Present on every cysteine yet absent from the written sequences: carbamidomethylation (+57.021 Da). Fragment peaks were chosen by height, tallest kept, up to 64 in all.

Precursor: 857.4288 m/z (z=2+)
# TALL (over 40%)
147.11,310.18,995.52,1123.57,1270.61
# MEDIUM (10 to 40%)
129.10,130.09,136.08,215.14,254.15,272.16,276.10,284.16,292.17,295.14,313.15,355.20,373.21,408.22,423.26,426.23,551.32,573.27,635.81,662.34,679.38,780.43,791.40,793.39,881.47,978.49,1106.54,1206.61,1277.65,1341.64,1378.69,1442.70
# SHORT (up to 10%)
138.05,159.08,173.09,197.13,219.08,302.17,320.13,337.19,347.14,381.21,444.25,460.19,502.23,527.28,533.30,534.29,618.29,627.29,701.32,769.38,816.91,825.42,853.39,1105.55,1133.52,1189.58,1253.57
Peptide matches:
* ASITAM(ox)QNTTQQIYK	0.99
Formula: C72H120N20O26S | Intensity explained: 86% | Bond coverage: 13 of 14 | Residues the ladder does not order: A1-S2
Interpreted peaks:
* 129.10 = y1-H2O
* 130.09 = y1-NH3
* 136.08 = Y immonium
* 147.11 = y1
* 159.08 = b2
* 173.09 = internal TA
* 197.13 = internal IT-H2O
* 215.14 = internal IT
* 219.08 = internal AM(ox)
* 254.15 = b3-H2O
* 272.16 = b3
* 276.10 = internal M(ox)Q
* 284.16 = internal SIT-H2O
* 292.17 = y2-H2O
* 302.17 = internal SIT
* 310.18 = y2
* 320.13 = internal TAM(ox)
* 347.14 = internal AM(ox)Q
* 355.20 = b4-H2O
* 373.21 = b4
* 423.26 = y3
* 426.23 = b5-H2O
* 444.25 = b5
* 527.28 = b6-CH4SO
* 533.30 = y4-H2O
* 534.29 = y4-NH3
* 551.32 = y4
* 573.27 = b6-H2O
* 627.29 = y10-NH3++
* 635.81 = y10++
* 679.38 = y5
* 701.32 = b7-H2O
* 769.38 = y13-H2O++
* 780.43 = y6
* 881.47 = y7
* 978.49 = y8-NH3
* 995.52 = y8
* 1106.54 = y9-NH3
* 1123.57 = y9
* 1206.61 = y10-CH4SO
* 1253.57 = y10-NH3
* 1270.61 = y10
* 1277.65 = y11-CH4SO
* 1341.64 = y11
* 1378.69 = y12-CH4SO
* 1442.70 = y12

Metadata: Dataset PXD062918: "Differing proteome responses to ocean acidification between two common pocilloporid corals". Source organism: Stylophora pistillata. Sample details: material: whole body tissue; treatment: seawater pCO2 ~940 ppm; time: 62 days; medium: seawater at 28 C; method: Q Exactive HF, label-free. The sample was digested using trypsin. Frag. method: HCD.